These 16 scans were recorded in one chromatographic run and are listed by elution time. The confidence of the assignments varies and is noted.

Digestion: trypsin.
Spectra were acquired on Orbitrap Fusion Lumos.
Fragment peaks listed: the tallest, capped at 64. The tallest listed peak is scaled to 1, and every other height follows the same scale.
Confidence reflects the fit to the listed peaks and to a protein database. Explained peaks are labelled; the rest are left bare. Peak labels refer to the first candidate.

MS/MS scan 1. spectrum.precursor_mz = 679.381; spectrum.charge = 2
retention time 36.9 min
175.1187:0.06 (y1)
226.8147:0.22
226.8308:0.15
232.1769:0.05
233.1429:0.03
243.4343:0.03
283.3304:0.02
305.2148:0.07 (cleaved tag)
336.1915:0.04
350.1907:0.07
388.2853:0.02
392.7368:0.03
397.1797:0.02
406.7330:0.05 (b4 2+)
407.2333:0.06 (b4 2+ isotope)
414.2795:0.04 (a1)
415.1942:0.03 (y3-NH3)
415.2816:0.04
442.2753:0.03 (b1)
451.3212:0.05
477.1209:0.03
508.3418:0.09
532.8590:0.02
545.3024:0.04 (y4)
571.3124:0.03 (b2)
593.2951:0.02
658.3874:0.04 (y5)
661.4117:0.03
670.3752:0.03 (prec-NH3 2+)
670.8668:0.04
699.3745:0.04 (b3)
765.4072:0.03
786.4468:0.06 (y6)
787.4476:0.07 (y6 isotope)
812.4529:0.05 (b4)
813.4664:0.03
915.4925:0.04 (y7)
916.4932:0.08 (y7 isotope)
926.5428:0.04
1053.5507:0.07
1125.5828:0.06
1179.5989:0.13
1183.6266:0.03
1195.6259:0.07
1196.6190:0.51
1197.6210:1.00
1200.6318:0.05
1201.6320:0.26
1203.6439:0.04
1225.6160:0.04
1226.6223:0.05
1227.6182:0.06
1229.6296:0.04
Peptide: [TMTpro]-HEQLLQER picked at isotope +1
Conf.: likely, 80%
Other possibilities: something else (long shot, 20%)

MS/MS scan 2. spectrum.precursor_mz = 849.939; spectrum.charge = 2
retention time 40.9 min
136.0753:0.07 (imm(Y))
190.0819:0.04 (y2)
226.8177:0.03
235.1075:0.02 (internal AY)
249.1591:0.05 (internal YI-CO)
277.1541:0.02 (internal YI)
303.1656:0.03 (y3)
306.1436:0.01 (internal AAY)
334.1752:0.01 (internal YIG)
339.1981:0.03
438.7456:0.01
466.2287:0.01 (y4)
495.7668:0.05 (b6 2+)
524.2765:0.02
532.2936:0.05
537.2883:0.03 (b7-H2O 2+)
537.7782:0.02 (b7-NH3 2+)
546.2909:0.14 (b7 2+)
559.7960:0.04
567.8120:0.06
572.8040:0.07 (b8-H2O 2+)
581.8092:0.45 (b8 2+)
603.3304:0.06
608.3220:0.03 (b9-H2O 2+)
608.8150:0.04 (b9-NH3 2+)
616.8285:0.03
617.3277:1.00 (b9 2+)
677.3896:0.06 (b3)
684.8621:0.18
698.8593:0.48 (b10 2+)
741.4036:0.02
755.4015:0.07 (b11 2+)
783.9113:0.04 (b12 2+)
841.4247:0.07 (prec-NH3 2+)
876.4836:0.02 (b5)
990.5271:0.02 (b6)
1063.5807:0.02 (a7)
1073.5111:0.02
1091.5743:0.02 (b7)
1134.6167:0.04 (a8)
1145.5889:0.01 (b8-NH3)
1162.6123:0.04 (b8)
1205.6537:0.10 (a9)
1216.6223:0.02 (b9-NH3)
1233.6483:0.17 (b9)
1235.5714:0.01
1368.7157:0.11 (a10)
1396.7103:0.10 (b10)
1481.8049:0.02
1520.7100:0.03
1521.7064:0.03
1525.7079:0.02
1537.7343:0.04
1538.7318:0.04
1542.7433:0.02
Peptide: [TMTpro]-RTDAQNTAAYIGN
Conf.: near certain, 99%
Calculated mass: 1697.8658 Da
Backbone bonds with an ion: 9 of 12
Order not fixed by the main ion series: R1-D3, A4-Q5

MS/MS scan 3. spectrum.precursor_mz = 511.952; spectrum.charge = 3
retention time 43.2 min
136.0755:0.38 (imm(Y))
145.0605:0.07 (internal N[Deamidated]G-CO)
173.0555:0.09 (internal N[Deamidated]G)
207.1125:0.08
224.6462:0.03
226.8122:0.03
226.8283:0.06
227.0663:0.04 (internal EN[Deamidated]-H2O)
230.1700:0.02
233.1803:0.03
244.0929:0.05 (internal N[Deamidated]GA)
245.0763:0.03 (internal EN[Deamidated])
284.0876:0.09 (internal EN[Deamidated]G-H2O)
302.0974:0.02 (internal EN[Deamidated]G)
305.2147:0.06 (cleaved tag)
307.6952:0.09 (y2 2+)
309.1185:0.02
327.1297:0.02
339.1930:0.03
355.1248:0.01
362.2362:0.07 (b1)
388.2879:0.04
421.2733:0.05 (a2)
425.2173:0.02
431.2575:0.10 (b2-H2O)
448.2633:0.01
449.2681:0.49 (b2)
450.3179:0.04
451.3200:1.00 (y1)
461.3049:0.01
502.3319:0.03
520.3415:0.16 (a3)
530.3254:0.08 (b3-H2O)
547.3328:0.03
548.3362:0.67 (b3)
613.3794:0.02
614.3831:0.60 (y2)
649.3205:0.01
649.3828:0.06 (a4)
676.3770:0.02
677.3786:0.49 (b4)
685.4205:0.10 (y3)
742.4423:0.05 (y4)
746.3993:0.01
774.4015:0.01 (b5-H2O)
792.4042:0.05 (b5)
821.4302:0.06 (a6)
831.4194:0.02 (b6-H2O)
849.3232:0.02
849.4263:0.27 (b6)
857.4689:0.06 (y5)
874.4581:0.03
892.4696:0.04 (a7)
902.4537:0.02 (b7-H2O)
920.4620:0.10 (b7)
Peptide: [TMTpro]-GSVEN[Deamidated]GAYK[TMTpro]
Conf.: near certain, 99%
Calculated mass: 1532.8332 Da
Backbone bonds with an ion: 8 of 8
Order not fixed by the main ion series: none

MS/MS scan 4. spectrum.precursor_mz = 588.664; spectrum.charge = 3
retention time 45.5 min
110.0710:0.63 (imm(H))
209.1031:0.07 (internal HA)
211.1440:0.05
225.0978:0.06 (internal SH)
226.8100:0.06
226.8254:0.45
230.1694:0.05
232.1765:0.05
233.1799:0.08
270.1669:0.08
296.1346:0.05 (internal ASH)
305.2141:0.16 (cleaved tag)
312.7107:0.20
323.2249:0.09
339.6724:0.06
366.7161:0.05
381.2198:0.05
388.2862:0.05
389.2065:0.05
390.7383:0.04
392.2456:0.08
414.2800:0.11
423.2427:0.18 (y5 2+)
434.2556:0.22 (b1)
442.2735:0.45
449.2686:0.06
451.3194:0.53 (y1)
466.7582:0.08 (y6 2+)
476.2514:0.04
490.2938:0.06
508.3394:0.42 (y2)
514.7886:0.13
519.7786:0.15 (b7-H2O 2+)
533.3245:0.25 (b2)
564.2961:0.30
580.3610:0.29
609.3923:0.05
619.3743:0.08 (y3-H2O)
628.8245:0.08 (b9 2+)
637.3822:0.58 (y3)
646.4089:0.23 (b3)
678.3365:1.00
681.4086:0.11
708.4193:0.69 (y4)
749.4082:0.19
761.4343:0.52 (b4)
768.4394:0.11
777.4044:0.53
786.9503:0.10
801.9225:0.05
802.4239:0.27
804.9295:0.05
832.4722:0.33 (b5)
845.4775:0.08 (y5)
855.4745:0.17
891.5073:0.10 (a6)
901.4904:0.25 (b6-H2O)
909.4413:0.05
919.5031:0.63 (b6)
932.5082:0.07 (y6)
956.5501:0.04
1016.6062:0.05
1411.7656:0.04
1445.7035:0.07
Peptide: [TMTpro]-Q[Deamidated]VIDASHAEGK[TMTpro]
Conf.: near certain, 99%
Calculated mass: 1762.9711 Da
Backbone bonds with an ion: 10 of 10
Order not fixed by the main ion series: none

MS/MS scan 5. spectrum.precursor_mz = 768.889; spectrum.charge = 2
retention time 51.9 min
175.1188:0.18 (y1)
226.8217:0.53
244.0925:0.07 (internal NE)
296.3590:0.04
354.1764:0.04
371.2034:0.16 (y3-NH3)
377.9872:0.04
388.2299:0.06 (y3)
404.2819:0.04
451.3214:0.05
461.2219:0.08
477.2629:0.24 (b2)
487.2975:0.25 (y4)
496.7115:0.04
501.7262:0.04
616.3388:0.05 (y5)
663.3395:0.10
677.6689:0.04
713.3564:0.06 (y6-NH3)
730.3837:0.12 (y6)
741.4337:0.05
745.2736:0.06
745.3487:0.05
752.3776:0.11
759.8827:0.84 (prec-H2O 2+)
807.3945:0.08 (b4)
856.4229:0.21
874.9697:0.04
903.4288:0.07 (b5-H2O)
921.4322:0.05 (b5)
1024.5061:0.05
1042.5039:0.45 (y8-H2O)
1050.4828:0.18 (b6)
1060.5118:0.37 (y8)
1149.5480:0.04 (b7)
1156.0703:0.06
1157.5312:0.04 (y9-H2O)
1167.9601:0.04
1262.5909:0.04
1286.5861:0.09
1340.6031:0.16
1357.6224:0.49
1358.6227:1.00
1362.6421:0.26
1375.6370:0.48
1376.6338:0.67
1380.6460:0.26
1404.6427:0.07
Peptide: [TMTpro]-GDW[Oxidation]QNEVNVR
Conf.: long shot, 30%
Other possibilities: something else (likely, 70%)

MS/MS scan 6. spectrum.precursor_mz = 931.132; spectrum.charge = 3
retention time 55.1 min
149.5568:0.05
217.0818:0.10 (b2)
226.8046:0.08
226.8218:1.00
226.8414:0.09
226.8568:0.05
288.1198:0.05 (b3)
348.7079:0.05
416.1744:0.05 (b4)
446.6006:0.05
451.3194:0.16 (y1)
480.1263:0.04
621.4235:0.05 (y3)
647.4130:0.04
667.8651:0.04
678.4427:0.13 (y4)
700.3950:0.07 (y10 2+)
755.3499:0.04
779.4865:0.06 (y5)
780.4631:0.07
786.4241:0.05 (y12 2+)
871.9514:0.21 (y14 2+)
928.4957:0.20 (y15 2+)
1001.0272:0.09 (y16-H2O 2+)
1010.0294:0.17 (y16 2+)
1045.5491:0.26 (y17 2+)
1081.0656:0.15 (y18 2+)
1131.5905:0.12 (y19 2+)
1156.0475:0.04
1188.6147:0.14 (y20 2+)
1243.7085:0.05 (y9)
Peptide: TDAQNTAAYIGNGDRAETYTGGLK[TMTpro]
Conf.: near certain, 99%
Calculated mass: 2790.3745 Da
Backbone bonds with an ion: 16 of 23
Order not fixed by the main ion series: T1-D2, G11-N12, G13-D14, A16-Y19, G22-L23

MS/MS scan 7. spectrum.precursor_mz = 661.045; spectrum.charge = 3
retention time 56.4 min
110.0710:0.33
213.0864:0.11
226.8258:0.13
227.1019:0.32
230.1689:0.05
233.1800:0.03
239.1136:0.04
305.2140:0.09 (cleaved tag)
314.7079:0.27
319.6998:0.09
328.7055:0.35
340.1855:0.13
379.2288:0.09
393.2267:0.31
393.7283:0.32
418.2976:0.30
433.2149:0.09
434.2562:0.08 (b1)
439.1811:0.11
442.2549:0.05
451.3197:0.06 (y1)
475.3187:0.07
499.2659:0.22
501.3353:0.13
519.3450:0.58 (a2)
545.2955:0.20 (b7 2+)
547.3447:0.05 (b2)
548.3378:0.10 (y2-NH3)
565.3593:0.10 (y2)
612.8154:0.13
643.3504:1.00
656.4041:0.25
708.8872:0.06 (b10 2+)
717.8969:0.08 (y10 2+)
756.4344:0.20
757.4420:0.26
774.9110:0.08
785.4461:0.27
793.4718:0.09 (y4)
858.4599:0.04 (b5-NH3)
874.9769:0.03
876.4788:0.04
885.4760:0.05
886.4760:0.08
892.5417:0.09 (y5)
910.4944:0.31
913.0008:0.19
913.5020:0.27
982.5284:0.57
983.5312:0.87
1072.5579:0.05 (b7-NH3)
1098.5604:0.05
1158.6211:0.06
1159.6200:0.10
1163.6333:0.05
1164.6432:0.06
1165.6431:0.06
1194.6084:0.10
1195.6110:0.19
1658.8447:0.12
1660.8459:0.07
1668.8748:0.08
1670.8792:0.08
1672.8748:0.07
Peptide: [TMTpro]-ELN[Deamidated]GRVDVVENK[TMTpro]
Conf.: likely, 70%
Other possibilities: something else (long shot, 30%)

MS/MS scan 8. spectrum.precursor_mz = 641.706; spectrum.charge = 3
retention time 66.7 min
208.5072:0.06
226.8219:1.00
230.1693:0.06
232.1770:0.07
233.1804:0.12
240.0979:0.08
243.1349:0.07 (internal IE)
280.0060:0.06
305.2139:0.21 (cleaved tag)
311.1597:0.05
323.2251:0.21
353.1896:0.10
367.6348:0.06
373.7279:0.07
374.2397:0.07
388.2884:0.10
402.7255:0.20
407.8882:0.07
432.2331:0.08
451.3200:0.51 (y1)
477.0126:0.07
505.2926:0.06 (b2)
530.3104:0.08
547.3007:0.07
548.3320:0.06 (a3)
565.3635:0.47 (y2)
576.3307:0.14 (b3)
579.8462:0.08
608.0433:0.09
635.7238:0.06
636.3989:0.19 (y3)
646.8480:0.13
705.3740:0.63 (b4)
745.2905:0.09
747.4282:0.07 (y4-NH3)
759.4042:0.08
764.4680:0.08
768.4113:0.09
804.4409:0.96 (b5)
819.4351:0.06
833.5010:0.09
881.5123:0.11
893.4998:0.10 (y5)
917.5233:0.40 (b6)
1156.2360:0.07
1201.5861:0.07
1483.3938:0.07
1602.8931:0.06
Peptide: [TMTpro]-AEAQ[Deamidated]VIIEQANK[TMTpro]
Conf.: near certain, 99%
Calculated mass: 1922.0970 Da
Backbone bonds with an ion: 9 of 11
Order not fixed by the main ion series: A1-E2, E8-Q9

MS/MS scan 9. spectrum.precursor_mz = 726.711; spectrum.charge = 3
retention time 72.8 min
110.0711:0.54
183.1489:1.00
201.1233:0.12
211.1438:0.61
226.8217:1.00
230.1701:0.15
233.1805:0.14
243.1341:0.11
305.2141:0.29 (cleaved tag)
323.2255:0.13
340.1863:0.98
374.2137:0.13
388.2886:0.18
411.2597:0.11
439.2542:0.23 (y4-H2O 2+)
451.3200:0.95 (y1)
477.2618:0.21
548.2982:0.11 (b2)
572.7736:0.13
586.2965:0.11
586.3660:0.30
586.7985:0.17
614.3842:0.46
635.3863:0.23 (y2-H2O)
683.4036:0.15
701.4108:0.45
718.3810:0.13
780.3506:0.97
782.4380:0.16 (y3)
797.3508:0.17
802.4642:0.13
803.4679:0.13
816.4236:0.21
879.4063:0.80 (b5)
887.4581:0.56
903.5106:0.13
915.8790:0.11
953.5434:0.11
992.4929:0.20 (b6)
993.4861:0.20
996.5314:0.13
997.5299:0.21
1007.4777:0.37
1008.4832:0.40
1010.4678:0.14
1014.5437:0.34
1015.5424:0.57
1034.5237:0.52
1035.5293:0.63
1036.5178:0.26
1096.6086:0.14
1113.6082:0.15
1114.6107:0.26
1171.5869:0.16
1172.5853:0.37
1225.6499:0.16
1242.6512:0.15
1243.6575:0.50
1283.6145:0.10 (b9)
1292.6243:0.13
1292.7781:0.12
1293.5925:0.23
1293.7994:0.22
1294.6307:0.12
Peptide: [TMTpro]-ENSEDIYAGIEW[Oxidation]K[TMTpro]
Conf.: toss-up, 40%
Other possibilities: something else (toss-up, 60%)

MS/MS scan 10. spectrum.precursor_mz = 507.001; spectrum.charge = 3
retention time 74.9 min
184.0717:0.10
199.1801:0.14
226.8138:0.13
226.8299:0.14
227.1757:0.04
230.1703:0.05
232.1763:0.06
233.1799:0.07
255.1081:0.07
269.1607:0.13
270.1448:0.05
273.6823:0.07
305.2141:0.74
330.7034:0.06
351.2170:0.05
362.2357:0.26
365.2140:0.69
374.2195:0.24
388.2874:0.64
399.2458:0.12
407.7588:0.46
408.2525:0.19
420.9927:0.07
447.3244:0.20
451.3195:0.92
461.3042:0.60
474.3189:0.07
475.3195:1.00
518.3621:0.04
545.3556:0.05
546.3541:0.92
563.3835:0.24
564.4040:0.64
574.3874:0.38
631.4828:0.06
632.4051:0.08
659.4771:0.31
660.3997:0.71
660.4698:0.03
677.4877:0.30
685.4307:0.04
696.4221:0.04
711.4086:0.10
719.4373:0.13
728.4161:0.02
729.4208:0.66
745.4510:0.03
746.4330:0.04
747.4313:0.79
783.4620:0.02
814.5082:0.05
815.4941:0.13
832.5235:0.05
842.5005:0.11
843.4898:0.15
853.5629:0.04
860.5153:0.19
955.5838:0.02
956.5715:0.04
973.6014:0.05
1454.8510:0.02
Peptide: no reliable match

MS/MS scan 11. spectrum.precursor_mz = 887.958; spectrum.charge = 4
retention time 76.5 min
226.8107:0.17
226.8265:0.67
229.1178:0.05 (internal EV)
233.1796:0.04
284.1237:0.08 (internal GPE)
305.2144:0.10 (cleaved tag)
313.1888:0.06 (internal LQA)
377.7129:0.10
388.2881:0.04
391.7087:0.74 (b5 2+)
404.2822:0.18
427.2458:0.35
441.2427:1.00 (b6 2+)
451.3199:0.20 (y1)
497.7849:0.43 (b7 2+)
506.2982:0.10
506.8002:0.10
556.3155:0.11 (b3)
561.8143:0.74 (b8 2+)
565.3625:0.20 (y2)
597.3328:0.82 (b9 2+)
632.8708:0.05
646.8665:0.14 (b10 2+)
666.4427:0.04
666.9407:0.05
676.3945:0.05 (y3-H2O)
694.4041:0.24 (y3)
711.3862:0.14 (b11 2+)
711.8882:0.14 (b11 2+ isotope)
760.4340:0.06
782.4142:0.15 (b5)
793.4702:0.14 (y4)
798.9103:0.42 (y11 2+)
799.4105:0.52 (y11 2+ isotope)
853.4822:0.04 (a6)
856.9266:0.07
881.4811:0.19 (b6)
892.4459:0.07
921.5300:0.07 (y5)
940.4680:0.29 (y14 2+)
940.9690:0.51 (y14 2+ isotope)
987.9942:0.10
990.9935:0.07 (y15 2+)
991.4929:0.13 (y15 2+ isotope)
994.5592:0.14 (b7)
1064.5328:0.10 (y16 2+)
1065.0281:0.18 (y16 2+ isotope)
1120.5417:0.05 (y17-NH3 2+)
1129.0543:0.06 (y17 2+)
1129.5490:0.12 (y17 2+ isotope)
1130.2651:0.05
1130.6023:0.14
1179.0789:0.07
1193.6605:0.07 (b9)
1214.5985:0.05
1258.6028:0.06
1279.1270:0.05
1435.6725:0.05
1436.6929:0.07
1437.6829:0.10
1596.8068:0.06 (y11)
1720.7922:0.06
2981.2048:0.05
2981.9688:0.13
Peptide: [TMTpro]-HGGPEVLQAVEFTPADPAENEIQVENK[TMTpro] plus a sodium ion in place of a proton (+21.982 Da), site not determined
Conf.: very likely, 90%

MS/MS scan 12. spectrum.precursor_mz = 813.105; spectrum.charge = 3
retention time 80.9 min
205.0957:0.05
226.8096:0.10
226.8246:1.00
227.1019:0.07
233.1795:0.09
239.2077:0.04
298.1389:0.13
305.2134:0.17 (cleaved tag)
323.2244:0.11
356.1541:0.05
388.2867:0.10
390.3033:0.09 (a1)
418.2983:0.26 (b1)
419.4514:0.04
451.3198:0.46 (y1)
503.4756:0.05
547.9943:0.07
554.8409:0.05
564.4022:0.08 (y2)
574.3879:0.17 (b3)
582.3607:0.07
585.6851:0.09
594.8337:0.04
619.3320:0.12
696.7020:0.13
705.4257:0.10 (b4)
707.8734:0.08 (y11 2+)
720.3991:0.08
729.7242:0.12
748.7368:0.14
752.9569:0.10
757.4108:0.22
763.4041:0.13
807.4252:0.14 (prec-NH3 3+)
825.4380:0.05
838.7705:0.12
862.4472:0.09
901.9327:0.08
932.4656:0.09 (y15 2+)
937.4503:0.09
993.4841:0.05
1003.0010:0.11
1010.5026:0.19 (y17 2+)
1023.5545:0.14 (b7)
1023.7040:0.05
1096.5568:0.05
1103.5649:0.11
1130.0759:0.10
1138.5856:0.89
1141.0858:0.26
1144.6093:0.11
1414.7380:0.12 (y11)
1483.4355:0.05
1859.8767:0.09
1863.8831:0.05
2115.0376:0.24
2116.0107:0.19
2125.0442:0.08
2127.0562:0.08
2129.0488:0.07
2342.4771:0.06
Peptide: [TMTpro]-IGVMFGNPETTTGGNALK[TMTpro], carrying a sodium ion in place of a proton (+21.982 Da) at an undetermined site
Conf.: toss-up, 40%
Other possibilities: something else (toss-up, 60%)

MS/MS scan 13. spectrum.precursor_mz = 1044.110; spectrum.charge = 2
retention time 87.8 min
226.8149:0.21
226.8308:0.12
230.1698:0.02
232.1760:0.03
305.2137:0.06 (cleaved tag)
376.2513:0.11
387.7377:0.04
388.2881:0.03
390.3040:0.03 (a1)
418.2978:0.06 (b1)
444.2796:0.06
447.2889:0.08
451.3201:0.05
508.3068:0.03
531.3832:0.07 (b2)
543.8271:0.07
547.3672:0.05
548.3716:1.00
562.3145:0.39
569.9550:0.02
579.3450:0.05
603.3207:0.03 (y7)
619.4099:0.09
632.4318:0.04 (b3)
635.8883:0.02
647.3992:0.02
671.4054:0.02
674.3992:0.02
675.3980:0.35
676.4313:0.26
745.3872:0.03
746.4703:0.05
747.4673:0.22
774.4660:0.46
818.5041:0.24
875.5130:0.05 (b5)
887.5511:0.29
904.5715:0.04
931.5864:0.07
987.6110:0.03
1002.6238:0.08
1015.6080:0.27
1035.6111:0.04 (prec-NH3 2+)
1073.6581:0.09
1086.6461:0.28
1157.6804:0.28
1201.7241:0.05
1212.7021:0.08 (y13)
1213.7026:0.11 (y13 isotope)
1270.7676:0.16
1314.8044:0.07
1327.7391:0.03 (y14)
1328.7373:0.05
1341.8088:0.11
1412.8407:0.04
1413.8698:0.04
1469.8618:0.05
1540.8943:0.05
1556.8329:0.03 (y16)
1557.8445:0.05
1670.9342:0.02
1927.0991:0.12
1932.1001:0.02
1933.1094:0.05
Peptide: [TMTpro]-LITQN[Deamidated]NVVAIIGGVASGR
Conf.: likely, 65%
Other possibilities: something else (long shot, 35%)

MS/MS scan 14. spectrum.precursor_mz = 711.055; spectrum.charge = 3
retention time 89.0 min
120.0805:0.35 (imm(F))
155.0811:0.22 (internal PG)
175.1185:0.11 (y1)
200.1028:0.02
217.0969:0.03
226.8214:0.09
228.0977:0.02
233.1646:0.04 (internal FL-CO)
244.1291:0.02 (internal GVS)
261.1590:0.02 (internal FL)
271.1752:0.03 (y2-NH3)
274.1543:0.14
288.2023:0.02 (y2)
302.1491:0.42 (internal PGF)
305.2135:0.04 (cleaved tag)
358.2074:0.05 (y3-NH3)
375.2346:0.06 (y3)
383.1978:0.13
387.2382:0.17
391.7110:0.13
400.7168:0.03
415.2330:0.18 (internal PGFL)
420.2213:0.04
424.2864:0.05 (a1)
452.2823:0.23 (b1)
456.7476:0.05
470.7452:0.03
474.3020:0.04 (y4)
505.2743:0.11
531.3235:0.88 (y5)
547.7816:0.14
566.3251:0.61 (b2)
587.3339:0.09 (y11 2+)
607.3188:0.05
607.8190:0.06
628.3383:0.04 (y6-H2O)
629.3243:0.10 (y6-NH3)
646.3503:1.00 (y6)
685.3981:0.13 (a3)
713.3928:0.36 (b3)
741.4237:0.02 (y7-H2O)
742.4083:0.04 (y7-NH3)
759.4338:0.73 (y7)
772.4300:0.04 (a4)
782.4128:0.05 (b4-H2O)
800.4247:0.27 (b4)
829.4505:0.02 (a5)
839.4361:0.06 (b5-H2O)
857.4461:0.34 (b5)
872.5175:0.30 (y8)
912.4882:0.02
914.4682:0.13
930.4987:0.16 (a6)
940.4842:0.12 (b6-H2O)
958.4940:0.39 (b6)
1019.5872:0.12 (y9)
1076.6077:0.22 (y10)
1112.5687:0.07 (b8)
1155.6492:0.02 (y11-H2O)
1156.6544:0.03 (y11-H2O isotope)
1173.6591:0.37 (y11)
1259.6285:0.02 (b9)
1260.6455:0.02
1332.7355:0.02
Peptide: [TMTpro]-FNFSGTPGFLIN[Deamidated]GVSLR
Conf.: near certain, 99%
Calculated mass: 2130.1434 Da
Backbone bonds with an ion: 16 of 16
Taxon: Bdellovibrio bacteriovorus
Order not fixed by the main ion series: none

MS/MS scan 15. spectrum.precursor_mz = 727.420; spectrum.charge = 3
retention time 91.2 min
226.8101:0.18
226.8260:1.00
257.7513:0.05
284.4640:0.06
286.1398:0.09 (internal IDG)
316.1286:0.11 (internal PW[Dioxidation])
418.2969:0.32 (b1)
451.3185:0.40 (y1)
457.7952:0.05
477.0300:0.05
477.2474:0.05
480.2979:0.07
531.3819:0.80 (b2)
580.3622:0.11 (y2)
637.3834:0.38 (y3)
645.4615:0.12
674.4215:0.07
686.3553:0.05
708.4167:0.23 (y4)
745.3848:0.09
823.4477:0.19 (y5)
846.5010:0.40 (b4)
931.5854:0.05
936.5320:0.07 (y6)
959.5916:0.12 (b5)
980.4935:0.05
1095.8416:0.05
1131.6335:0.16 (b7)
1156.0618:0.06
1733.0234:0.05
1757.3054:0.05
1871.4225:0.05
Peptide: [TMTpro]-LLPW[Dioxidation]IDGLLDAGEK[TMTpro]
Conf.: very likely, 90%
Calculated mass: 2179.2386 Da
Backbone bonds with an ion: 11 of 13
Order not fixed by the main ion series: P3-W4, D6-G7

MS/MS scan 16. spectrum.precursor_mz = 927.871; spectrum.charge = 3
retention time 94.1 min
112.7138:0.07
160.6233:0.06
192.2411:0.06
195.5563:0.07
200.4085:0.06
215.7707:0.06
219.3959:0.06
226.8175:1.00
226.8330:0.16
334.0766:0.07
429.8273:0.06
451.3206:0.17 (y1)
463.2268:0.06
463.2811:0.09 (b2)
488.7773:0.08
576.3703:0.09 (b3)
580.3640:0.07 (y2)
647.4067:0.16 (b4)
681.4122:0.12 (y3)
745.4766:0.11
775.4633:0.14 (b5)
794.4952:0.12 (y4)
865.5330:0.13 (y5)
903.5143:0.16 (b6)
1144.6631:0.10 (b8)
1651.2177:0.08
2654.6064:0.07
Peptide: [TMTpro]-GTIAQQLQN[Deamidated]GFLNLLALTEK[TMTpro]
Conf.: likely, 70%
Other possibilities: [TMTpro]-GTIAQQLQNGFLN[Deamidated]LLALTEK[TMTpro] (long shot, 15%)
Taxon: Bdellovibrio bacteriovorus